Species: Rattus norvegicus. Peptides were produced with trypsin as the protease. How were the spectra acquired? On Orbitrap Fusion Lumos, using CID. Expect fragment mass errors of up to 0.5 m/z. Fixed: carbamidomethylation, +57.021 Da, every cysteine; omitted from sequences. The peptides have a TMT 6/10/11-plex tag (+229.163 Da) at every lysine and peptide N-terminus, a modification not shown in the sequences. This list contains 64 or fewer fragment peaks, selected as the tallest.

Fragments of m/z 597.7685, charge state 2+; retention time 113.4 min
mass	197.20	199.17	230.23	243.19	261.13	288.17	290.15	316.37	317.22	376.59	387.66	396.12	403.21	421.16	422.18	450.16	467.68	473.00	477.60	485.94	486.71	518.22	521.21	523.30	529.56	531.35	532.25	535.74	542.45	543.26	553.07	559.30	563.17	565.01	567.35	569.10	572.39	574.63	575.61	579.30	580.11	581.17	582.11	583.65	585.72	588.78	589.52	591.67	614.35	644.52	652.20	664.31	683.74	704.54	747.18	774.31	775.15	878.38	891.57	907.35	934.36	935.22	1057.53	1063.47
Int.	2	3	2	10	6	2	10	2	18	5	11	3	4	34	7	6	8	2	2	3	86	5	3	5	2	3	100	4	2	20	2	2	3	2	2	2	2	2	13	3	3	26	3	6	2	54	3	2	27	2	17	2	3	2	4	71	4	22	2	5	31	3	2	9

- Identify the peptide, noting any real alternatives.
  * SPEACCEL - very strong, 99%

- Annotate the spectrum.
  243.19 y2-H2O, 261.13 y2, 317.22 b1, 403.21 y3-H2O, 421.16 y3, 422.18 y3 isotope, 543.26 b3, 563.17 y4-H2O, 581.17 y4, 582.11 y4 isotope, 588.78 p-H2O^2+, 614.35 b4, 652.20 y5, 774.31 b5, 775.15 b5 isotope, 878.38 y7, 934.36 b6, 935.22 b6 isotope, 1063.47 b7

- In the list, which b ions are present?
  b1, b3, b4, b5, b6 and b7.

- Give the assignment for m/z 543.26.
  mz=543.26; ion=b3; description=the first 3 residues (SPE), charge 1+

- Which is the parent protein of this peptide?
  Uroporphyrinogen decarboxylase (Urod, P32362), residues 58 to 65.